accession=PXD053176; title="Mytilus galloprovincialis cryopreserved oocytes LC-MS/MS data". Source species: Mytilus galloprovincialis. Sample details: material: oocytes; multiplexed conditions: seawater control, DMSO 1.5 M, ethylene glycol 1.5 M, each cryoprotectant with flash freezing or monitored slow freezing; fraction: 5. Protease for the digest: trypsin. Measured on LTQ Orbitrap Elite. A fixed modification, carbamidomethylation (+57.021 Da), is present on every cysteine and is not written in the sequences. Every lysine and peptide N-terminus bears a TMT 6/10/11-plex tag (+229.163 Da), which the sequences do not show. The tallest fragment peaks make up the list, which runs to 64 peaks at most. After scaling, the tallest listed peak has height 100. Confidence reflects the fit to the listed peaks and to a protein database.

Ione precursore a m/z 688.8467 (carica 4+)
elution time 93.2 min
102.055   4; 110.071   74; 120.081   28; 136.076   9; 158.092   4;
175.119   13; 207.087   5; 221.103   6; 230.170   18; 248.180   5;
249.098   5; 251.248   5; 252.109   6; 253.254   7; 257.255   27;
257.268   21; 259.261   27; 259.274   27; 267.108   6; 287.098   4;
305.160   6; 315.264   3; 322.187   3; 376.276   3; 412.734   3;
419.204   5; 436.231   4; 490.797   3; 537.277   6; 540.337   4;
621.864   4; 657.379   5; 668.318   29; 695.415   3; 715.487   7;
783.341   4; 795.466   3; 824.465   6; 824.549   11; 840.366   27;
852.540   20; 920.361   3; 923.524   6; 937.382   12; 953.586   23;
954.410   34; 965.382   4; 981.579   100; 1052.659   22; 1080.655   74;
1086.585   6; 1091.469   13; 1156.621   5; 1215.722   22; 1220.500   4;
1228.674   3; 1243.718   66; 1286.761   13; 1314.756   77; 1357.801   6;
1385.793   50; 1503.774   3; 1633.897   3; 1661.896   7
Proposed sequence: KQHEVYAAFEHNGDMTNFR
Conf.: near certain, 99%
Close rivals: none
Formula: C116[13C]8H184N32[15N]2O35S; Calculated monoisotopic mass: 2751.3593 Da; Mass error: -0.6 ppm; Matched intensity: 80%; Bond coverage: 17 of 18; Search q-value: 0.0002; From protein: Vitellinogen open beta-sheet domain-containing protein (MGAL_10B011716, A0A8B6HL13); Species: Mytilus galloprovincialis; Neutral mass: 2751.358 Da; Order taken from the database: K1-Q2
Assigned peaks: [(981.579, "b4"), (1314.756, "b7"), (110.071, "Imm-H"), (1080.655, "b5"), (1243.718, "b6"), (1385.793, "b8"), (954.410, "y8"), (668.318, "y5"), (120.081, "Imm-F"), (840.366, "y7"), (953.586, "a4"), (1215.722, "a6"), (1052.659, "a5"), (852.540, "b3"), (230.170, "intact tag"), (1091.469, "y9"), (175.119, "y1"), (1286.761, "a7"), (937.382, "y8-NH3"), (824.549, "a3"), (136.076, "Imm-Y"), (1661.896, "b10"), (715.487, "b2"), (267.108, "internal HE"), (305.160, "y2-NH3"), (537.277, "y4"), (252.109, "internal HN"), (1357.801, "a8"), (249.098, "internal HE-H2O"), (419.204, "y3-NH3"), (287.098, "internal NGD"), (1220.500, "y10"), (102.055, "Imm-E"), (158.092, "y1-NH3"), (783.341, "y6"), (436.231, "y3"), (322.187, "y2")]